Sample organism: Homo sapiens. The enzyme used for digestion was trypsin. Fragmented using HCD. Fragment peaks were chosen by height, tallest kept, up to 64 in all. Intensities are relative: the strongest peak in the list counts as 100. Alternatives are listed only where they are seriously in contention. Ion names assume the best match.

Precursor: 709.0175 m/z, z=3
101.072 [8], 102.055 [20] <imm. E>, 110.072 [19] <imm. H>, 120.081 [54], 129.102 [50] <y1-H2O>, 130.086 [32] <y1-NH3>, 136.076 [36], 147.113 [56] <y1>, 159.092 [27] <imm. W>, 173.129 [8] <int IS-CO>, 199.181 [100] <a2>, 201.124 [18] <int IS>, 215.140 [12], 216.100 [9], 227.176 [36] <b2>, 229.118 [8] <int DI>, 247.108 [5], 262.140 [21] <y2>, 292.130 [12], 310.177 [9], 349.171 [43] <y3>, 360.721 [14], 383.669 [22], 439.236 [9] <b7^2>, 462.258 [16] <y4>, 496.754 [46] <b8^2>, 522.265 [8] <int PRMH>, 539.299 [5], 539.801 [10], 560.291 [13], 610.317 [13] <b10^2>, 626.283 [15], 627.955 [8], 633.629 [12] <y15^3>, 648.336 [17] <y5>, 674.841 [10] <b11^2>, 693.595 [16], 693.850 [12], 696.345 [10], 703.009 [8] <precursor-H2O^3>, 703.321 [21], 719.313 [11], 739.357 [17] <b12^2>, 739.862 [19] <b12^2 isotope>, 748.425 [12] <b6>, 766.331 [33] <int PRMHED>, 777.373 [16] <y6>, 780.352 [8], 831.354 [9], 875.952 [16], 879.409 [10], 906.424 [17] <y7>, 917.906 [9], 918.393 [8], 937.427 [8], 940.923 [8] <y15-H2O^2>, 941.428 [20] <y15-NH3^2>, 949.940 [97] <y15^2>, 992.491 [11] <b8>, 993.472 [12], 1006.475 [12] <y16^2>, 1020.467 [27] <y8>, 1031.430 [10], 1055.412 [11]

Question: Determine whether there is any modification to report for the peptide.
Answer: No reportable modification.

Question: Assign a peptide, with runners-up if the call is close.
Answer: ILPRMHEDINEEWISDK
Chance of being right: 0.99